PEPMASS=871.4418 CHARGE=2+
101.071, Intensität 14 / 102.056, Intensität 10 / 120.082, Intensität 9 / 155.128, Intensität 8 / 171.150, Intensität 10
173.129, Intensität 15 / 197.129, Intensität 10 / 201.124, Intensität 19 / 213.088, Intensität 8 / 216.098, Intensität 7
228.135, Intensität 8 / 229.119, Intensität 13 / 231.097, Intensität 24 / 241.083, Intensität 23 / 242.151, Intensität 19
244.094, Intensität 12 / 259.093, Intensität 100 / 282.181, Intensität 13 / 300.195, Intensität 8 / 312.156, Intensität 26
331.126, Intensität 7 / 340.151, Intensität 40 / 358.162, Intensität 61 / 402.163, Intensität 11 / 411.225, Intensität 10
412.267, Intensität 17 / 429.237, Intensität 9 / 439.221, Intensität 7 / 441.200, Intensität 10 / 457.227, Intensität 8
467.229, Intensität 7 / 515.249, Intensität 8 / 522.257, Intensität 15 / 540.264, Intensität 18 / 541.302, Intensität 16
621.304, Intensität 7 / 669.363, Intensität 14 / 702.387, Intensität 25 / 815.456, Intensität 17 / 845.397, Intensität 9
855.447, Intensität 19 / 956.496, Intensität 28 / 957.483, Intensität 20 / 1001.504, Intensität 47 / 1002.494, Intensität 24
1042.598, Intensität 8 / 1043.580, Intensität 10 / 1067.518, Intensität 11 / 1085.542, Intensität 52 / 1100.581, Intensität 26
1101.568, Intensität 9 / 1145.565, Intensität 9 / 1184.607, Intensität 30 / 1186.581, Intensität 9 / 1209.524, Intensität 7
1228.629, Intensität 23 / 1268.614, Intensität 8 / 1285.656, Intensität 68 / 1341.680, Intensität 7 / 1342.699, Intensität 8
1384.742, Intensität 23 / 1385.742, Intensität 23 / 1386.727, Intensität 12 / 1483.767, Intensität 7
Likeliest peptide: EEVVTVETWQEGSLK[+8.0142]
Chance of being right: 99%
Mods: a heavy SILAC label on K15
Theoretical neutral mass: 1740.8661 Da
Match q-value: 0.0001
Stretches of unproven order: G12-L14
Peaks accounted for: imm. Q at 101.071, a1 at 102.056, y1 at 155.128, internal-VT-CO at 173.129, internal-VT at 201.124, internal-EV at 229.119, a2 at 231.097, b2-H2O at 241.083, b2 at 259.093, internal-VVT-H2O at 282.181, internal-VVT at 300.195, b3-H2O at 340.151, b3 at 358.162, internal-QEGS at 402.163, y4 at 412.267, a4 at 429.237, b4-H2O at 439.221, b4 at 457.227, b5-H2O at 540.264, y5 at 541.302, y6 at 669.363, y7 at 855.447, y8 at 956.496, y9-H2O at 1067.518, y9 at 1085.542, y10 at 1184.607, y11-NH3 at 1268.614, y11 at 1285.656

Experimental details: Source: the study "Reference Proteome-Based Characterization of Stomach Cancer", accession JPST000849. Sample: Homo sapiens. Sample conditions: strain: MKN-74; material: cells; health: stomach cancer; fraction: fraction 7. Digestion protease: trypsin. Instrument = Q Exactive; fragmentation = HCD.